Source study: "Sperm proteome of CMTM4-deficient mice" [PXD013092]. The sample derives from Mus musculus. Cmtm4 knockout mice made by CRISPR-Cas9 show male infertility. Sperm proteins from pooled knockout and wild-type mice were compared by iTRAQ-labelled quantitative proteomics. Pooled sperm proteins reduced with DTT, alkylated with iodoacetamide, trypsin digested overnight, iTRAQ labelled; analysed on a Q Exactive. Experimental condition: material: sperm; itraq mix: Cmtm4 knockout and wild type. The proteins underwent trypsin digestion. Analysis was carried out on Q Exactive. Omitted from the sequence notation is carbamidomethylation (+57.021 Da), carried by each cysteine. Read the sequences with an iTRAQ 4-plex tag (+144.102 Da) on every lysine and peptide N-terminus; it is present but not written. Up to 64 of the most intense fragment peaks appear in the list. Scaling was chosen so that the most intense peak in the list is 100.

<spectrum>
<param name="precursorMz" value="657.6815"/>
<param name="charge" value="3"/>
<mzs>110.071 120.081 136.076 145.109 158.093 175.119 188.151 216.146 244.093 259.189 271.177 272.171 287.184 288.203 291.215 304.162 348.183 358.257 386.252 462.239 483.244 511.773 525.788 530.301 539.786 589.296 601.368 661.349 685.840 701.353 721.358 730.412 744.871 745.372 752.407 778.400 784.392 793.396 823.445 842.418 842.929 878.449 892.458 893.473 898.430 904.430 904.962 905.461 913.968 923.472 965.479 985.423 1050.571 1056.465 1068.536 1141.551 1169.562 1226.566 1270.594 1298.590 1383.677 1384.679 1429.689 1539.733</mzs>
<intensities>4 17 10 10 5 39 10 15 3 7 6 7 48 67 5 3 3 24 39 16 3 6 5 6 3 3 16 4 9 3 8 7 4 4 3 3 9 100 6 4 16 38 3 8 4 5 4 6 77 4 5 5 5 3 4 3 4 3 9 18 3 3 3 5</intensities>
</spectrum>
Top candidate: no reliable match
Measured neutral mass: 1970.023 Da